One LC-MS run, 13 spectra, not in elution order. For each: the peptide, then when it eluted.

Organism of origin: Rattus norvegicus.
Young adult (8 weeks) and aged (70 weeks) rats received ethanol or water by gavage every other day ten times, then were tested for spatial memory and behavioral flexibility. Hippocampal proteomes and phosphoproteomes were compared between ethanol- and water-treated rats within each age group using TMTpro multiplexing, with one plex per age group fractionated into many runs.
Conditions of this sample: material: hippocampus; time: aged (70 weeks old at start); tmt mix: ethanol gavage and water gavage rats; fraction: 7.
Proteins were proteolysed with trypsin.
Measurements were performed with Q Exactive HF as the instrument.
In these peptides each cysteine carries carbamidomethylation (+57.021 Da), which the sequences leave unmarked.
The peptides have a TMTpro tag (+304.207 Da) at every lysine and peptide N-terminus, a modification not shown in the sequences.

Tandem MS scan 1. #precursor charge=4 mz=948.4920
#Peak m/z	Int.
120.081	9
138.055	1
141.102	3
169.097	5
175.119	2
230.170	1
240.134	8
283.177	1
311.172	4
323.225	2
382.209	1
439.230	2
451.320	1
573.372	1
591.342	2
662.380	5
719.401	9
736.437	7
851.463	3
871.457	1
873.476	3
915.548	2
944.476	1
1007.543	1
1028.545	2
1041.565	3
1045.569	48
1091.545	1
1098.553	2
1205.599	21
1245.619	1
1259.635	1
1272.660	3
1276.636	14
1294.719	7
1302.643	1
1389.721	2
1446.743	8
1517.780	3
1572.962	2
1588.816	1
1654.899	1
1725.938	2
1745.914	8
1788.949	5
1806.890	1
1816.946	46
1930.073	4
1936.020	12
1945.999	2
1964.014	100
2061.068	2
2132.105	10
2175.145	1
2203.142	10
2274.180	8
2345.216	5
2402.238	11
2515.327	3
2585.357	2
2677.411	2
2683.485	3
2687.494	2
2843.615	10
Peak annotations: 175.119: y1 +R | 573.372: y5 | 736.437: y6 +Y | 851.463: y7 +D | 1045.569: y9 +PP | 1205.599: y10 +C | 1276.636: y11 +A | 1389.721: y12 +L | 1446.743: y13 +G | 1517.780: y14 +A | 1588.816: y15 +A | 591.342: b4 | 662.380: b5 +A | 719.401: b6 +G | 873.476: b8 +PG | 1041.565: b10 +PA | 1294.719: b12 +PR | 1745.914: b16 | 1816.946: b17 +A | 1964.014: b18 +F | 2061.068: b19 +P | 2132.105: b20 +A | 2203.142: b21 +A | 2274.180: b22 +A | 2345.216: b23 +A | 2402.238: b24 +G | 2515.327: b25 +L | 1028.545: y9-NH3 | 1945.999: b18-H2O | 1788.949: a17 | 1936.020: a18 | 2175.145: a21 | 141.102: internal PA-CO | 169.097: internal PA | 240.134: internal PAA | 311.172: internal PAAA | 382.209: internal PAAAA | 439.230: internal PAAAAG | 120.081: imm(F)
Sequences that fit: {"GASAAGPGPAPRPPPCAFPAAAAGLACPPDYSLVVR": "confident, 99%"}
tR = 82.1 min

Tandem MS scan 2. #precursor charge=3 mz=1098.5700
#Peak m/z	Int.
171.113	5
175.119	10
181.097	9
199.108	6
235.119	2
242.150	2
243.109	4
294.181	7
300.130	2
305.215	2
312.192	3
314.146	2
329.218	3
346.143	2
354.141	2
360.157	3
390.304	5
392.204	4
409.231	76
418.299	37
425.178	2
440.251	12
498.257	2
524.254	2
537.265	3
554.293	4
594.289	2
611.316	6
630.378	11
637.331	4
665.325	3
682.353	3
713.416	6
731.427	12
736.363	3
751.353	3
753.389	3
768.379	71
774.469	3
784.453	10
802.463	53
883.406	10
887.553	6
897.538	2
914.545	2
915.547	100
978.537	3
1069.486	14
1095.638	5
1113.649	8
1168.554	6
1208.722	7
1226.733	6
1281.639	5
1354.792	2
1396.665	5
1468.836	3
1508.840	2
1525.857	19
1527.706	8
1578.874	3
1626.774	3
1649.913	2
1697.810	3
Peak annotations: 175.119: y1 +R | 409.231: y3 +PH | 524.254: y4 +D | 768.379: y6 +PF | 883.406: y7 +D | 1069.486: y8 +W | 1168.554: y9 +V | 1281.639: y10 +L | 1396.665: y11 +D | 1527.706: y12 +M | 1626.774: y13 +V | 1697.810: y14 +A | 418.299: b1 +L | 630.378: b3 +PD | 731.427: b4 +T | 802.463: b5 +A | 915.547: b6 +L | 1113.649: b8 +PT | 1226.733: b9 +L | 1354.792: b10 +Q | 1468.836: b11 +N | 1525.857: b12 +G | 392.204: y3-NH3 | 751.353: y6-NH3 | 713.416: b4-H2O | 784.453: b5-H2O | 897.538: b6-H2O | 1095.638: b8-H2O | 1208.722: b9-H2O | 1508.840: b12-NH3 | 1578.874: b13-H2O | 1649.913: b14-H2O | 390.304: a1 | 774.469: a5 | 887.553: a6 | 171.113: internal AV | 181.097: internal PT-H2O | 199.108: internal PT | 235.119: internal PH | 242.150: internal LQ | 243.109: internal QN | 294.181: internal LPT-H2O | 300.130: internal QNG | 312.192: internal LPT | 314.146: internal NGAA | 346.143: internal VMD | 360.157: internal MDL | 440.251: internal PTLQ | 498.257: internal PDTAL | 554.293: internal PTLQN | 611.316: internal PTLQNG | 305.215: tag ion
Sequences that fit: {"LPDTALPTLQNGAAVMDLVWDPFDPHR": "confident, 99%"}
tR = 104.9 min

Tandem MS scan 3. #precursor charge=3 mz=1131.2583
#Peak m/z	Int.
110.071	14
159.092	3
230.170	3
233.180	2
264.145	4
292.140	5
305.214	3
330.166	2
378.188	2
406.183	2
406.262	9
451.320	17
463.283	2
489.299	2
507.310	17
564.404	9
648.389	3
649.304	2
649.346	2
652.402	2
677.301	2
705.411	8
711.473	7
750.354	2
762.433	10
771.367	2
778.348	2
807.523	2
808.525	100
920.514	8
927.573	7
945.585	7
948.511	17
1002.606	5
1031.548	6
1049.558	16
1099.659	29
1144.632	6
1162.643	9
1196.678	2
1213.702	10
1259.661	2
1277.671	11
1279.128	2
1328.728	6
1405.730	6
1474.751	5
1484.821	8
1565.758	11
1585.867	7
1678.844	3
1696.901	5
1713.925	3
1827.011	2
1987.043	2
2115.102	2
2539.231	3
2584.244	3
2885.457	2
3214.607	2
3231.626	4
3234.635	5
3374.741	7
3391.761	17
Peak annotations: 451.320: y1 +K | 564.404: y2 +I | 711.473: y3 +F | 808.525: y4 +P | 945.585: y5 +H | 1002.606: y6 +G | 1099.659: y7 +P | 1213.702: y8 +N | 1328.728: y9 +D | 1484.821: y11 +GV | 1585.867: y12 +T | 1713.925: y13 +Q | 1827.011: y14 +I | 1987.043: y15 +C | 2115.102: y16 +Q | 2885.457: y23 | 406.262: b1 +T | 507.310: b2 +T | 705.411: b4 +PT | 762.433: b5 +G | 948.511: b6 +W | 1049.558: b7 +T | 1162.643: b8 +L | 1277.671: b9 +D | 1405.730: b10 +Q | 1565.758: b11 +C | 1678.844: b12 +I | 2584.244: b21 | 1196.678: y8-NH3 | 1696.901: y13-NH3 | 489.299: b2-H2O | 1031.548: b7-H2O | 1144.632: b8-H2O | 1259.661: b9-H2O | 920.514: a6 | 3391.761: precursor | 292.140: internal PGH | 330.166: internal TLD | 406.183: internal NPGH | 649.346: internal PGHPFI | 110.071: imm(H) | 159.092: imm(W) | 305.214: tag ion
Sequences that fit: {"TTPTGWTLDQCIQTGVDNPGHPFIK": "confident, 99%"}
tR = 79.5 min

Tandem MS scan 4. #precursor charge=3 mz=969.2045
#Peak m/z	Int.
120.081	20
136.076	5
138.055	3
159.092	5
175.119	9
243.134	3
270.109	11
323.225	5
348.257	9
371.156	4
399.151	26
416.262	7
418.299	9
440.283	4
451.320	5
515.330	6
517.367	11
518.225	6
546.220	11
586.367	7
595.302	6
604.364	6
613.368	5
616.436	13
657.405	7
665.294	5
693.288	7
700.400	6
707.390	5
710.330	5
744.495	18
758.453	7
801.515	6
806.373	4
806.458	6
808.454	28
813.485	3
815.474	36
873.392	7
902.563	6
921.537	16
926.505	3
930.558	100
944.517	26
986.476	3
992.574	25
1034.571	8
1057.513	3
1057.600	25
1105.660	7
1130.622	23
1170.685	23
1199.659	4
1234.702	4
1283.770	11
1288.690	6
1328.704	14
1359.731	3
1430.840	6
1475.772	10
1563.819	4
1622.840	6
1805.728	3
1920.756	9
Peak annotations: 175.119: y1 +R | 416.262: y3 +LQ | 515.330: y4 +V | 586.367: y5 +A | 657.405: y6 +A | 758.453: y7 +T | 815.474: y8 +G | 944.517: y9 +E | 1057.600: y10 +L | 1170.685: y11 +I | 1283.770: y12 +I | 1430.840: y13 +F | 418.299: b1 +I | 517.367: b2 +V | 616.436: b3 +V | 744.495: b4 +Q | 801.515: b5 +G | 930.558: b6 +E | 1199.659: b9 +PGD | 1328.704: b10 +E | 1475.772: b11 +F | 1622.840: b12 +F | 926.505: y9-H2O | 902.563: a6 | 243.134: internal LE | 270.109: internal PGD | 399.151: internal EPGD | 546.220: internal PGDEF | 693.288: internal PGDEFF | 120.081: imm(F)
Sequences that fit: {"IVVQGEPGDEFFIILEGTAAVLQR": "confident, 99%"}
tR = 106.9 min

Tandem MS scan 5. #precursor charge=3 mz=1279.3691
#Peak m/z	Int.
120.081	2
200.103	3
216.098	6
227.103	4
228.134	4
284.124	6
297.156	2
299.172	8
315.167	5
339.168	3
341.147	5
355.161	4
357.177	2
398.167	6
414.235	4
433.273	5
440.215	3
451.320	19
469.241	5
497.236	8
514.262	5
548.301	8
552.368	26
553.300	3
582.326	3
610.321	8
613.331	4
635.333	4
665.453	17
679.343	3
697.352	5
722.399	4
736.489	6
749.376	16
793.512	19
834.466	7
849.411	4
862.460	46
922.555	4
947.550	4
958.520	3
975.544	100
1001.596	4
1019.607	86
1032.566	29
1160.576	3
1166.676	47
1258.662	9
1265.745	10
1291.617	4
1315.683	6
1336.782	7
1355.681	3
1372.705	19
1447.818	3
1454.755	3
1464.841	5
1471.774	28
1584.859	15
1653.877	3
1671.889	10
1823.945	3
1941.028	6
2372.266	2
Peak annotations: 451.320: y1 +K | 552.368: y2 +T | 665.453: y3 +L | 736.489: y4 +A | 793.512: y5 +G | 922.555: y6 +E | 1019.607: y7 +P | 1166.676: y8 +F | 1265.745: y9 +V | 1336.782: y10 +A | 1464.841: y11 +Q | 433.273: b1 +Q | 548.301: b2 +D | 635.333: b3 +S | 749.376: b4 +N | 862.460: b5 +L | 975.544: b6 +I | 1032.566: b7 +G | 1258.662: b9 +PE | 1315.683: b10 +G | 1372.705: b11 +G | 1471.774: b12 +V | 1584.859: b13 +L | 1671.889: b14 +S | 2372.266: b21 | 1001.596: y7-H2O | 1447.818: y11-NH3 | 958.520: b6-NH3 | 1355.681: b11-NH3 | 1454.755: b12-NH3 | 1653.877: b14-H2O | 1941.028: b17-H2O | 834.466: a5 | 947.550: a6 | 200.103: internal QA | 216.098: internal SQ | 227.103: internal PE | 228.134: internal NL | 284.124: internal GPE | 297.156: internal SNL-H2O | 299.172: internal VQA | 315.167: internal SNL | 341.147: internal GPEG | 355.161: internal PEGA | 414.235: internal VVSQ | 440.215: internal PEGGV | 553.300: internal PEGGVL | 120.081: imm(F)
Sequences that fit: {"QDSNLIGPEGGVLSSTVVSQVQAVFPEGALTK": "confident, 99%"}
tR = 101.9 min

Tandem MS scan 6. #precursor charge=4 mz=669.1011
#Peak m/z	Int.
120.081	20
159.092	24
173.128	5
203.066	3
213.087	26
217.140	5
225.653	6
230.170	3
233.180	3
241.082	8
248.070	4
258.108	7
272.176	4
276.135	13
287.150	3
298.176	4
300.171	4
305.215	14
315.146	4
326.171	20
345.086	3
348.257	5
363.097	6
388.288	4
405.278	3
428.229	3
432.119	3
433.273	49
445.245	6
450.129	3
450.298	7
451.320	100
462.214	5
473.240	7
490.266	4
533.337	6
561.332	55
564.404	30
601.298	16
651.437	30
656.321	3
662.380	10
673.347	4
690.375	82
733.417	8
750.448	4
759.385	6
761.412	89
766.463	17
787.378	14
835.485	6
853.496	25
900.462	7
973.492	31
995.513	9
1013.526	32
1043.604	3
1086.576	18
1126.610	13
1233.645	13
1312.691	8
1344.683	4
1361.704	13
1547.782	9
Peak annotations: 451.320: y1 +K | 564.404: y2 +L | 651.437: y3 +S | 766.463: y4 +D | 853.496: y5 +S | 1013.526: y6 +C | 1126.610: y7 +L | 1312.691: y8 +W | 433.273: b1 +Q | 561.332: b2 +Q | 690.375: b3 +E | 761.412: b4 +A | 973.492: b6 +PD | 1086.576: b7 +L | 1233.645: b8 +F | 1361.704: b9 +Q | 1547.782: b10 +W | 835.485: y5-H2O | 995.513: y6-H2O | 673.347: b3-NH3 | 1344.683: b9-NH3 | 405.278: a1 | 533.337: a2 | 662.380: a3 | 733.417: a4 | 203.066: internal SD | 213.087: internal PD | 248.070: internal CS | 258.108: internal QE | 272.176: internal WL-CO | 276.135: internal FQ | 287.150: internal QW-CO | 300.171: internal WL | 315.146: internal QW | 326.171: internal PDL | 345.086: internal CSD-H2O | 363.097: internal CSD | 428.229: internal QWL | 450.129: internal CSDS | 462.214: internal FQW | 473.240: internal PDLF | 601.298: internal PDLFQ | 787.378: internal PDLFQW | 120.081: imm(F) | 159.092: imm(W) | 305.215: tag ion
Sequences that fit: {"QQEAPDLFQWLCSDSLK": "confident, 99%"}
tR = 98.8 min

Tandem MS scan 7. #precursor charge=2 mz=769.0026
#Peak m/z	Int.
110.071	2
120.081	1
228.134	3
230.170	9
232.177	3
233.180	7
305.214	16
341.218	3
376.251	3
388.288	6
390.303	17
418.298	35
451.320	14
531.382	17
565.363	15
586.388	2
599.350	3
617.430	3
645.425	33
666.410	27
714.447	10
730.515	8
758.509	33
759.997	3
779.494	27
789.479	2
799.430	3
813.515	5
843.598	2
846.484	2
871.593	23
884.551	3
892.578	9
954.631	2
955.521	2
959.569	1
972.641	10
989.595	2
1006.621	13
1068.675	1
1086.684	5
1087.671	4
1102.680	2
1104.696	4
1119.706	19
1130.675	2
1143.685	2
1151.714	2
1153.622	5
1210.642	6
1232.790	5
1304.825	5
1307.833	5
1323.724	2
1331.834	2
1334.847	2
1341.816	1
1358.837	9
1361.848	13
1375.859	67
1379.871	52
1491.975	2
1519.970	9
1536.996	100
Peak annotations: 451.320: y1 +K | 565.363: y2 +N | 666.410: y3 +T | 779.494: y4 +L | 892.578: y5 +I | 1006.621: y6 +N | 1119.706: y7 +L | 418.298: b1 +I | 531.382: b2 +L | 645.425: b3 +N | 758.509: b4 +I | 871.593: b5 +L | 972.641: b6 +T | 1086.684: b7 +N | 989.595: y6-NH3 | 1102.680: y7-NH3 | 954.631: b6-H2O | 1068.675: b7-H2O | 390.303: a1 | 617.430: a3 | 730.515: a4 | 843.598: a5 | 759.997: precursor-H2O++ | 1536.996: precursor | 228.134: internal LN | 341.218: internal LNI | 305.214: tag ion
Sequences that fit: {"ILNILTNK": "confident, 99%"}
tR = 87.3 min

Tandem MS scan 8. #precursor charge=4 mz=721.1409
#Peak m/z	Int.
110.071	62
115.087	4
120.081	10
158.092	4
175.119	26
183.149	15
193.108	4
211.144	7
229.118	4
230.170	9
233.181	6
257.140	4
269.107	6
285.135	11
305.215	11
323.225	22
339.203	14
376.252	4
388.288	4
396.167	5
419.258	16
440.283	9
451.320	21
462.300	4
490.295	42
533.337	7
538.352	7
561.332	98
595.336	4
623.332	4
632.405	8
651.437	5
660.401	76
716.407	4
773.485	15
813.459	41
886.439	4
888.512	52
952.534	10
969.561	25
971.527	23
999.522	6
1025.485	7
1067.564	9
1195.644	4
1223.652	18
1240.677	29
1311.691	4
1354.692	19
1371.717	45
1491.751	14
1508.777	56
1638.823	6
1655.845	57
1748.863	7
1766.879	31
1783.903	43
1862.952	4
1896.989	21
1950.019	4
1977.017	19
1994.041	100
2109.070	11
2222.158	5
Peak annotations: 175.119: y1 +R | 716.407: y7 | 813.459: y8 +P | 969.561: y9 +R | 1240.677: y12 +GVD | 1371.717: y13 +M | 1508.777: y14 +H | 1655.845: y15 +F | 1783.903: y16 +Q | 1896.989: y17 +L | 1994.041: y18 +P | 2109.070: y19 +D | 2222.158: y20 +I | 419.258: b1 +N | 490.295: b2 +A | 561.332: b3 +A | 660.401: b4 +V | 773.485: b5 +I | 888.512: b6 +D | 158.092: y1-NH3 | 952.534: y9-NH3 | 1067.564: y10-NH3 | 1223.652: y12-NH3 | 1354.692: y13-NH3 | 1491.751: y14-NH3 | 1638.823: y15-NH3 | 1766.879: y16-NH3 | 1977.017: y18-NH3 | 462.300: a2 | 533.337: a3 | 632.405: a4 | 183.149: internal PL-CO | 211.144: internal PL | 229.118: internal ID | 257.140: internal FH-CO | 269.107: internal HM | 285.135: internal FH | 339.203: internal PLQ | 623.332: internal PLQFH | 110.071: imm(H) | 120.081: imm(F) | 305.215: tag ion
Sequences that fit: {"NAAVIDPLQFHMGVDRPGVTNVAR": "confident, 99%"}
tR = 68.7 min

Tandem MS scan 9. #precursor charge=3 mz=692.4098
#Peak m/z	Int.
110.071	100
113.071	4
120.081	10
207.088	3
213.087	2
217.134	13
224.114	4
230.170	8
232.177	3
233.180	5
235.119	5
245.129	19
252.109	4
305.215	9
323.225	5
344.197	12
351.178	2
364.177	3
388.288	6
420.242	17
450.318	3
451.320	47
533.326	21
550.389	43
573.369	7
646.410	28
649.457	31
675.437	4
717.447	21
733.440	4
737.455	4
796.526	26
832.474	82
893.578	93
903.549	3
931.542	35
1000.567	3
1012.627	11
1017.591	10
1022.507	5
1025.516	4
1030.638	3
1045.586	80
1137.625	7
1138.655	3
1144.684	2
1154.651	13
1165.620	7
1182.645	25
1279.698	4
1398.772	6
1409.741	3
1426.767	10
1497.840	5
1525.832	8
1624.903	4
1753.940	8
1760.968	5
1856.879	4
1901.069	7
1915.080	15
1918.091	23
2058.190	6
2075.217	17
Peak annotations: 451.320: y1 +K | 550.389: y2 +V | 649.457: y3 +V | 796.526: y4 +F | 893.578: y5 +P | 1030.638: y6 +H | 1144.684: y7 +N | 420.242: b1 +D | 533.326: b2 +I | 646.410: b3 +L | 717.447: b4 +A | 832.474: b5 +D | 931.542: b6 +V | 1045.586: b7 +N | 1182.645: b8 +H | 1279.698: b9 +P | 1426.767: b10 +F | 1525.832: b11 +V | 1624.903: b12 +V | 1165.620: b8-NH3 | 1409.741: b10-NH3 | 903.549: a6 | 1017.591: a7 | 1154.651: a8 | 1398.772: a10 | 1497.840: a11 | 2075.217: precursor | 217.134: internal PF-CO | 224.114: internal NH-CO | 235.119: internal HP | 245.129: internal PF | 252.109: internal NH | 344.197: internal PFV | 351.178: internal VNH | 110.071: imm(H) | 120.081: imm(F) | 305.215: tag ion
Sequences that fit: {"DILADVNHPFVVK": "confident, 99%"}
tR = 77.2 min

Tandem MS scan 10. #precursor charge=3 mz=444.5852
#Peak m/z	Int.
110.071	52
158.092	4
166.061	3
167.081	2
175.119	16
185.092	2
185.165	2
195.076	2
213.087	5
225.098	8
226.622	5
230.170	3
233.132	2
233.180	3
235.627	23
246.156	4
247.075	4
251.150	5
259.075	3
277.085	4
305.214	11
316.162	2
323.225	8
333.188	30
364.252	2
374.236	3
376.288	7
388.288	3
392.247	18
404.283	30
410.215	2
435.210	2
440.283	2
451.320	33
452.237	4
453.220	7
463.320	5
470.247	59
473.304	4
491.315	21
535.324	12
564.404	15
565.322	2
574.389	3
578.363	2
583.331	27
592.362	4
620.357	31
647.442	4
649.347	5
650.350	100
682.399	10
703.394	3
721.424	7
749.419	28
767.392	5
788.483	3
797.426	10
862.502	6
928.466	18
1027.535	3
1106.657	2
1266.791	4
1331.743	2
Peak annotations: 175.119: y1 +R | 246.156: y2 +A | 333.188: y3 +S | 470.247: y4 +H | 235.627: y4++ | 583.331: y5 +I | 682.399: y6 +V | 797.426: y7 +D | 928.466: y8 +M | 404.283: b1 +V | 535.324: b2 +M | 650.350: b3 +D | 749.419: b4 +V | 862.502: b5 +I | 158.092: y1-NH3 | 316.162: y3-NH3 | 452.237: y4-H2O | 453.220: y4-NH3 | 226.622: y4-H2O++ | 565.322: y5-H2O | 376.288: a1 | 721.424: a4 | 1331.743: precursor | 225.098: internal HS | 247.075: internal MD | 251.150: internal IH | 110.071: imm(H) | 305.214: tag ion
Sequences that fit: {"VMDVIHSAR": "confident, 99%"}
tR = 45.9 min

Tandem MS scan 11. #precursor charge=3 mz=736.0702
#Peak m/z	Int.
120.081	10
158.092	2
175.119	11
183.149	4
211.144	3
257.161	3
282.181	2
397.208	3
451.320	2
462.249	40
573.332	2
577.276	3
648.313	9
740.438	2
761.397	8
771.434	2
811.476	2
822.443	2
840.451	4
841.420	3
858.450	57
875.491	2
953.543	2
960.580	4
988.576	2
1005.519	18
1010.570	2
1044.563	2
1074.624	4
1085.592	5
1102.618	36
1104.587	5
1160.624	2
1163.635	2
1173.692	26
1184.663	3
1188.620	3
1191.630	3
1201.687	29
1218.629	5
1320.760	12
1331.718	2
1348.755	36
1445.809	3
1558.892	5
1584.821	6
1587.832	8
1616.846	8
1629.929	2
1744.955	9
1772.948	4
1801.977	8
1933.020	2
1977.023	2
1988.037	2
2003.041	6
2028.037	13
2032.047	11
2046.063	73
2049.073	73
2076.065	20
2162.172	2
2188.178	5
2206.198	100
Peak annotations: 175.119: y1 +R | 462.249: y4 +GMV | 577.276: y5 +D | 648.313: y6 +A | 761.397: y7 +L | 858.450: y8 +P | 1005.519: y9 +F | 1104.587: y10 +V | 1218.629: y11 +N | 1331.718: y12 +L | 1616.846: y15 +PTS | 1772.948: y16 +R | 875.491: b5 | 988.576: b6 +L | 1102.618: b7 +N | 1201.687: b8 +V | 1348.755: b9 +F | 1445.809: b10 +P | 1558.892: b11 +L | 1629.929: b12 +A | 1744.955: b13 +D | 1801.977: b14 +G | 1933.020: b15 +M | 158.092: y1-NH3 | 257.161: y2-NH3 | 841.420: y8-NH3 | 573.332: b2-NH3 | 771.434: b4-NH3 | 1085.592: b7-NH3 | 1184.663: b8-NH3 | 960.580: a6 | 1074.624: a7 | 1173.692: a8 | 1320.760: a9 | 2206.198: precursor | 183.149: internal PL-CO | 211.144: internal PL | 282.181: internal PLA | 397.208: internal PLAD | 120.081: imm(F)
Sequences that fit: {"ERPTSLNVFPLADGMVR": "confident, 99%"}
tR = 75.4 min

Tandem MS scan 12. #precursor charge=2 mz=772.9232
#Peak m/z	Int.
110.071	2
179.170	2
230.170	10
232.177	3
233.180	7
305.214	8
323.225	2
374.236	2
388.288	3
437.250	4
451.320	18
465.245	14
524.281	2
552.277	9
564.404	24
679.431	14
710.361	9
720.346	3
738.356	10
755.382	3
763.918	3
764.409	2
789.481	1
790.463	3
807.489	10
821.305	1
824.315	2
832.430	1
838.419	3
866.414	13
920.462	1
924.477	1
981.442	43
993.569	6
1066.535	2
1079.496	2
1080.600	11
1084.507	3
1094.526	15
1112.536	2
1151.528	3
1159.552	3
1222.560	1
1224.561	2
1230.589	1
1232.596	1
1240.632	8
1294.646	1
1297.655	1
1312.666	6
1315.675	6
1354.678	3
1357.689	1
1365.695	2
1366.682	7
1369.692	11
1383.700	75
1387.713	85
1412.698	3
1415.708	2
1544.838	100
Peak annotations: 451.320: y1 +K | 564.404: y2 +L | 679.431: y3 +D | 807.489: y4 +Q | 993.569: y5 +W | 1080.600: y6 +S | 465.245: b1 +C | 552.277: b2 +S | 738.356: b3 +W | 866.414: b4 +Q | 981.442: b5 +D | 1094.526: b6 +L | 789.481: y4-H2O | 790.463: y4-NH3 | 720.346: b3-H2O | 437.250: a1 | 524.281: a2 | 710.361: a3 | 838.419: a4 | 1066.535: a6 | 763.918: precursor-H2O++ | 764.409: precursor-NH3++ | 1544.838: precursor | 305.214: tag ion
Sequences that fit: {"CSWQDLK": "confident, 99%"}
tR = 57.5 min

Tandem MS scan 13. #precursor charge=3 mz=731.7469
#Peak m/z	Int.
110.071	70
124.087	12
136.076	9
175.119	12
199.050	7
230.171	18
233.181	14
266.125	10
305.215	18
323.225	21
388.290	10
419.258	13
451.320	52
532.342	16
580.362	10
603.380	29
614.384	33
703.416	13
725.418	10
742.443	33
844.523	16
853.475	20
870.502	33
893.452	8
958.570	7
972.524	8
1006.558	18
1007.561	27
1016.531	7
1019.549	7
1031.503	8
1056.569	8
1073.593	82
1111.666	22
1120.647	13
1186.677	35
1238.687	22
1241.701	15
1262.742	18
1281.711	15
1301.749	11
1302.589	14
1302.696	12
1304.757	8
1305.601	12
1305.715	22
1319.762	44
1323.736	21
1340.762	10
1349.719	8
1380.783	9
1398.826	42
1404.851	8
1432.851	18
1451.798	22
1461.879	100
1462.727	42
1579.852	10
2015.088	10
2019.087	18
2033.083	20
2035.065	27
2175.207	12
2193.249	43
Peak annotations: 451.320: y1 +K | 614.384: y2 +Y | 742.443: y3 +Q | 870.502: y4 +Q | 1007.561: y5 +H | 1120.647: y6 +I | 1349.719: y8 +ND | 419.258: b1 +N | 532.342: b2 +L | 603.380: b3 +A | 844.523: b5 +QL | 958.570: b6 +N | 1073.593: b7 +D | 1186.677: b8 +I | 1323.736: b9 +H | 1451.798: b10 +Q | 1579.852: b11 +Q | 725.418: y3-NH3 | 853.475: y4-NH3 | 1056.569: b7-NH3 | 1305.715: b9-H2O | 266.125: internal HQ | 110.071: imm(H) | 136.076: imm(Y) | 305.215: tag ion
Sequences that fit: {"NLAQLNDIHQQYK": "confident, 99%"}
tR = 53.3 min